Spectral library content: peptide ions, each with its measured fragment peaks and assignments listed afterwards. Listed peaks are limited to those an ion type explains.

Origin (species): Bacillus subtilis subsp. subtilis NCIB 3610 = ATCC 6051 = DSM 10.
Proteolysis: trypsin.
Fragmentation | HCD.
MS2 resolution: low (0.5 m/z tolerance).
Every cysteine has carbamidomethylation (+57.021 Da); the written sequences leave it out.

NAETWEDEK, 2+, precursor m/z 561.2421
276.10, 85 [y2];
298.10, 100 [b3-NH3];
315.06, 41 [b3];
391.25, 41 [y3];
504.21, 83 [y8²⁺];
520.15, 45 [y4];
706.24, 53 [y5];
807.21, 87 [y6];
808.28, 34 [y6+i];
828.34, 72 [b7-H2O];
936.31, 72 [y7];
937.44, 30 [y7+i];
975.32, 33 [b8]
Estimated confidence: very strong

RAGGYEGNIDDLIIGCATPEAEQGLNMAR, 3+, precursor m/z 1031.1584
285.10, 16 [b3];
377.15, 33 [y3];
403.14, 18 [b8²⁺];
491.29, 29 [y4];
505.15, 17 [b5];
574.86, 40 [b11²⁺];
608.43, 88 [y11²⁺];
631.15, 39 [b12²⁺];
634.30, 32 [b6];
658.79, 30 [y12²⁺];
661.17, 53 [y6];
687.89, 39 [b13²⁺];
789.31, 41 [y7];
805.26, 22 [b8];
918.33, 49 [y8 or b9];
939.36, 38 [b18²⁺];
989.33, 56 [y9];
990.50, 18 [y9+i];
1033.42, 40 [b10];
1118.40, 23 [y10];
1148.41, 100 [b11];
1149.59, 53 [b11+i]
Estimated confidence: very strong

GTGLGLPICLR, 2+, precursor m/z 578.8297
216.09, 4 [b3];
301.20, 14 [a4];
311.15, 3 [b4-H2O];
329.06, 3 [b4];
329.83, 11 [y5²⁺];
358.08, 4 [a5];
368.12, 7 [b5-H2O];
386.16, 3 [b5];
431.15, 3 [y3-NH3];
448.11, 6 [y3];
471.23, 9 [y8²⁺ or a6];
481.22, 20 [b6-H2O];
482.25, 4 [b6-H2O+i];
499.16, 3 [b6];
561.19, 6 [y4];
562.12, 2 [y4+i];
641.25, 4 [y5-NH3];
658.27, 100 [y5];
659.27, 21 [y5+i];
771.34, 12 [y6];
772.41, 3 [y6+i];
828.37, 46 [y7];
829.49, 13 [y7+i];
941.48, 3 [y8];
998.55, 4 [y9];
999.49, 2 [y9+i]
Estimated confidence: very strong

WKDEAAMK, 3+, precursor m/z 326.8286
275.36, 34 [y5²⁺];
278.14, 100 [y2];
316.04, 37 [b5²⁺];
349.16, 62 [y3];
350.10, 19 [y3+i];
420.17, 31 [y4];
549.21, 18 [y5];
664.26, 40 [y6]
Estimated confidence: very strong